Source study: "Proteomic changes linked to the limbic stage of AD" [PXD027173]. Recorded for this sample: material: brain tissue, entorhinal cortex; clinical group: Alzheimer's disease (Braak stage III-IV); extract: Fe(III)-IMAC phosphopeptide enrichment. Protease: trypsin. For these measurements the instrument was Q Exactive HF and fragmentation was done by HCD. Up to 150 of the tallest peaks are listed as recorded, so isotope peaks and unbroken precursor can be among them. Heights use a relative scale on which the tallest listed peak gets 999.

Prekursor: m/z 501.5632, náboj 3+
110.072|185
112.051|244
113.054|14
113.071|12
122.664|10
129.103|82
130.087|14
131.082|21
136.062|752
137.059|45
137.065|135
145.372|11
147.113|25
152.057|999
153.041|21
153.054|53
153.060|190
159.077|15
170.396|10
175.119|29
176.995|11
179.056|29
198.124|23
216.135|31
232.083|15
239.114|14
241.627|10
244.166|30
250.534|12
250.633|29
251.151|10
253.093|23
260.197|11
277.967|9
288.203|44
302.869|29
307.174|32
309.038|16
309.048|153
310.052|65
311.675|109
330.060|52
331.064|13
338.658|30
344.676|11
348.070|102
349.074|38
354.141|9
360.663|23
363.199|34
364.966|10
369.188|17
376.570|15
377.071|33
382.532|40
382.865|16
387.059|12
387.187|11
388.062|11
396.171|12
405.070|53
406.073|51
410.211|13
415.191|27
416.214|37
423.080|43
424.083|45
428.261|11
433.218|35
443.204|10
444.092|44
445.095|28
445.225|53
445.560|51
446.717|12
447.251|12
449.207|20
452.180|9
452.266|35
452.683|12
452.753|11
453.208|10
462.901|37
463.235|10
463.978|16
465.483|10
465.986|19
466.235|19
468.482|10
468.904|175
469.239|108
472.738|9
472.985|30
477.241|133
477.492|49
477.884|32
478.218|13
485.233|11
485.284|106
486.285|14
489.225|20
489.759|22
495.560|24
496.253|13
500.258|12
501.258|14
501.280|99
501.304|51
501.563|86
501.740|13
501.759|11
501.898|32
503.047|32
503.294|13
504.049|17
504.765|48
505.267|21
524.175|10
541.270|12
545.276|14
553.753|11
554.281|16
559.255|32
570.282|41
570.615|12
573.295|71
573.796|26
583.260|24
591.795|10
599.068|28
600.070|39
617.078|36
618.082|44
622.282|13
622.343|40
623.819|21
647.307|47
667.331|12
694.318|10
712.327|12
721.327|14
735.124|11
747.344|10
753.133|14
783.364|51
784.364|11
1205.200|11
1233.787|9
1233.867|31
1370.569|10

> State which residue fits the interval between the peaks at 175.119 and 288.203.
With a residue mass of 113.084, leucine or isoleucine (L/I) matches the gap of 113.084.

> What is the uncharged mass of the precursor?
First m/z − 1.00728, then × 3: 1501.668 Da.

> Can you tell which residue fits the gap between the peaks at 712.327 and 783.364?
A difference of 71.037 is observed; it matches alanine (A), residue mass 71.037.

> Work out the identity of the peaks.
- y1, 175.12
- y2, 288.20
- y5, 583.26
- y6^2, 360.66
- y10^2, 553.75
- y11^2, 622.28
- y11^3, 415.19
- y13^3, 477.88
- b2, 159.08
- b7, 712.33
- b8, 783.36
- b10^2, 489.23
- y4-H3PO4, 428.26
- y5-H3PO4, 485.28
- y6-H3PO4, 622.34
- y6-H3PO4^2, 311.68
- y9-H3PO4^2, 447.25
- y10-H3PO4^2, 504.77
- y11-H3PO4^2, 573.30
- y12-H3PO4^2, 623.82
- y13-H3PO4^2, 667.33
- b7-H2O, 694.32
- b12-H3PO4^2, 559.26
- a2, 131.08
- prec-H3PO4^3, 468.90
- prec-H2O^3, 495.56
- prec^3, 501.56
- THD internal, 354.14
- DSLA internal, 387.19
- HDSL internal, 453.21
- imm H, 110.07
- prec-H3PO4^3 isotope, 469.24
- y13^3 isotope, 478.22
- y5-H3PO4 isotope, 486.29
- prec^3 isotope, 501.90
- y10-H3PO4^2 isotope, 505.27
- y11-H3PO4^2 isotope, 573.80
- b8 isotope, 784.36

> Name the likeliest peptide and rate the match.
ASTHDSLAHGAS[Phospho]LR
Estimated confidence: 99%
Not ruled out: none